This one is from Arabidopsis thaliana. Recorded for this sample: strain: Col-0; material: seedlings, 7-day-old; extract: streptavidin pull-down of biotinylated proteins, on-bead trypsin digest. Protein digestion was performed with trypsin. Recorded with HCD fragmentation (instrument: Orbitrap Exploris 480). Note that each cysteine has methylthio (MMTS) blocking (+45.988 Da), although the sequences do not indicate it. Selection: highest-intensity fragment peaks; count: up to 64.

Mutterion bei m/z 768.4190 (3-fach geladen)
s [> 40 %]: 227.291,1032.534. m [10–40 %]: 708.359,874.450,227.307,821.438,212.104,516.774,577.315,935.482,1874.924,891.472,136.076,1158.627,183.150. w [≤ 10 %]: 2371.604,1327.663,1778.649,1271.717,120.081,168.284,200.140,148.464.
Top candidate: QVDLGHQLPIGLPNIMMAVTR, probability 90%
Modified residues: none
Chemical formula: C101H171N29O28S2
Monoisotopic mass: 2302.2290 Da
Error: +2.7 ppm
Share of listed intensity explained: 54%
Cleavages seen: 7 of 20
Protein: Oil body-associated protein 1A (OBAP1A, Q9ZVY7)
Termini: one end was not made by the enzyme
Residues whose order the peaks leave open: Q1-L8, P9-G11, M17-R21
Matched peaks:
1032.534 → y9+
708.359 → y6+
874.450 → b8-NH3+
821.438 → y7+
212.104 → int. PN
516.774 → y9++
577.315 → y5+
935.482 → y8+
891.472 → b8+
1158.627 → b11+
1271.717 → b12+
200.140 → a2+